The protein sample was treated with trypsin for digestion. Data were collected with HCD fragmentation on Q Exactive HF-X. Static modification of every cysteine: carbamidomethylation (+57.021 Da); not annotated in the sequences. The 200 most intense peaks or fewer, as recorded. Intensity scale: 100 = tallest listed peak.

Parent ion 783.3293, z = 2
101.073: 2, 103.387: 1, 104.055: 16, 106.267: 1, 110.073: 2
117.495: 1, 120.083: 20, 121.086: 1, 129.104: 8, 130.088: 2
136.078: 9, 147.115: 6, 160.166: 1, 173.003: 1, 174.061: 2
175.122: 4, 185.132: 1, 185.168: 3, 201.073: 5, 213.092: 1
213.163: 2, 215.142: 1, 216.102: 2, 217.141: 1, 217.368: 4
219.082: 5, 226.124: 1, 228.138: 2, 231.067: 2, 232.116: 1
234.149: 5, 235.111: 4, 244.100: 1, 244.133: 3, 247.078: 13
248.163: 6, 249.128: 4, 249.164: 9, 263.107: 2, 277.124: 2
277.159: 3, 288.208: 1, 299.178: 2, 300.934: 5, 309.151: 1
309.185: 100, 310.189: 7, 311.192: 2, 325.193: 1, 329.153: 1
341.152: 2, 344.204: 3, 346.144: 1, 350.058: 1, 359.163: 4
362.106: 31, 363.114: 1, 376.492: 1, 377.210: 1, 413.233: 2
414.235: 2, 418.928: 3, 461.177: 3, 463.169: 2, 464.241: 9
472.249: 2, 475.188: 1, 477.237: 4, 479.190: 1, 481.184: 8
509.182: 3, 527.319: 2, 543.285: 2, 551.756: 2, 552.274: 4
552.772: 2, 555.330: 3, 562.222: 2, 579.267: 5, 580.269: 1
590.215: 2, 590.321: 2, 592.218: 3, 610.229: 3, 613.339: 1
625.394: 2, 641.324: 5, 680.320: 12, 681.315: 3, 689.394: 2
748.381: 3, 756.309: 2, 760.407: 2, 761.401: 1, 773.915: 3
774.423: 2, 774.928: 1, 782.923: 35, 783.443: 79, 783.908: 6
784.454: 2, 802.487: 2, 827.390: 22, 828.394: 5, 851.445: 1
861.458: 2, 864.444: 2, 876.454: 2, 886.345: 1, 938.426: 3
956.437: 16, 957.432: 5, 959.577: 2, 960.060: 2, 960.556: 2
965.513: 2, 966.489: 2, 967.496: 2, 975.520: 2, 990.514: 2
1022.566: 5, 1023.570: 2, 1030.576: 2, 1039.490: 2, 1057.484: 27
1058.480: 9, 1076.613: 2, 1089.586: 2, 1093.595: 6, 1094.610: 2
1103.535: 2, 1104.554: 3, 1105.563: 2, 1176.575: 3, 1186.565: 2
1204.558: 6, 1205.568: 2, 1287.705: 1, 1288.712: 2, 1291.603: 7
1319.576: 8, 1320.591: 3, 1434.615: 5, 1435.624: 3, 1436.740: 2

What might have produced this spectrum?
MDDFTEFTDSETK
Confidence: 99%
Other candidates: n/a

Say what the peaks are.
147.115: y1+
248.163: y2+
377.210: y3+
464.241: y4+
579.267: y5+
680.320: y6+
827.390: y7+
956.437: y8+
1057.484: y9+
1204.558: y10+
1319.576: y11+
1434.615: y12+
247.078: b2+
362.106: b3+
509.182: b4+
610.229: b5+
886.345: b7+
129.104: y1-H2O+
130.088: y1-NH3+
938.426: y8-H2O+
592.218: b5-H2O+
219.082: a2+
481.184: a4+
235.111: int DF-CO
249.128: int FT
263.107: int DF
277.124: int EF
104.055: M immonium
120.083: F immonium
121.086: F immonium isotope
580.269: y5+ isotope
828.394: y7+ isotope
957.432: y8+ isotope
1058.480: y9+ isotope
1205.568: y10+ isotope
1320.591: y11+ isotope
1435.624: y12+ isotope

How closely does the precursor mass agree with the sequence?
Calculation gives m/z 783.3192, hence an error of +12.8 ppm.